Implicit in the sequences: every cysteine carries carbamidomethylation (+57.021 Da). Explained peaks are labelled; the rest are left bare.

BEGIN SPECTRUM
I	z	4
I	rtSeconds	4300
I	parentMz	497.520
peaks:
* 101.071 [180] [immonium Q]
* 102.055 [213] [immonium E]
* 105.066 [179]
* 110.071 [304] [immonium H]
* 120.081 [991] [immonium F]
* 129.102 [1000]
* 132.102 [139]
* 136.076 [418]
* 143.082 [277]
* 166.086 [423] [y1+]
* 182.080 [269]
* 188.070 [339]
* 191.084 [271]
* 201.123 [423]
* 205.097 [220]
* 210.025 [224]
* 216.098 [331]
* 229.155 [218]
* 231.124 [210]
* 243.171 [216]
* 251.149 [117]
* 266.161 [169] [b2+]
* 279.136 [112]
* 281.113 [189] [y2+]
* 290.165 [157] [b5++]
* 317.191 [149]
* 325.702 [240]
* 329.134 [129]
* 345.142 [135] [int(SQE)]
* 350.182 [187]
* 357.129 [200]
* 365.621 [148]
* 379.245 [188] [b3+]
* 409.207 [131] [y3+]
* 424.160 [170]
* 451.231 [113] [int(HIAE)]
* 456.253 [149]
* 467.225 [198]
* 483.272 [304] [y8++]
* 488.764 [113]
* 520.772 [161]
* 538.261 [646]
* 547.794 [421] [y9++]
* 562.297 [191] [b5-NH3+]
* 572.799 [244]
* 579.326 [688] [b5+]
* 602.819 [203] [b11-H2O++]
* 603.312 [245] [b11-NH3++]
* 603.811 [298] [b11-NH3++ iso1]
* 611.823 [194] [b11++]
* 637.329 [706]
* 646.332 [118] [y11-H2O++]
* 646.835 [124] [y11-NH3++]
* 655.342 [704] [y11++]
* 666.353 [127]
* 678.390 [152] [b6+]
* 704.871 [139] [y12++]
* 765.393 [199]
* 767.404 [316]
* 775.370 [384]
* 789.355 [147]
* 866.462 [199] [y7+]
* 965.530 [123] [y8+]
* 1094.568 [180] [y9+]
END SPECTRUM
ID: KHIAEVSQEVTRSLKDF (confidence 0.99)
Mods: none; Elemental formula: C87H143N25O28; Monoisotopic mass: 1986.0534 Da; Bond coverage: 11 of 16; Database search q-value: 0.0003; Source protein: Syntaxin-binding protein 1 (STXBP1, P61764); Location: 294-310; Organism: Homo sapiens; Observed mass: 1986.051 Da; Specificity: one end was not made by the enzyme; Stretches of unproven order: K1-H2, A4-E5, S7-Q8, R12-L14

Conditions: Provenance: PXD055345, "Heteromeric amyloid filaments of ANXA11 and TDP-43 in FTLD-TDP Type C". The sample under study is from Homo sapiens. The sample: material: prefrontal cortex, sarkosyl-insoluble filament extract; clinical group: FTLD-TDP type C; extract: sarkosyl-insoluble, chymotrypsin digest; fraction: 1. Peptides were produced with chymotrypsin as the protease. Acquired on Q Exactive Plus with HCD.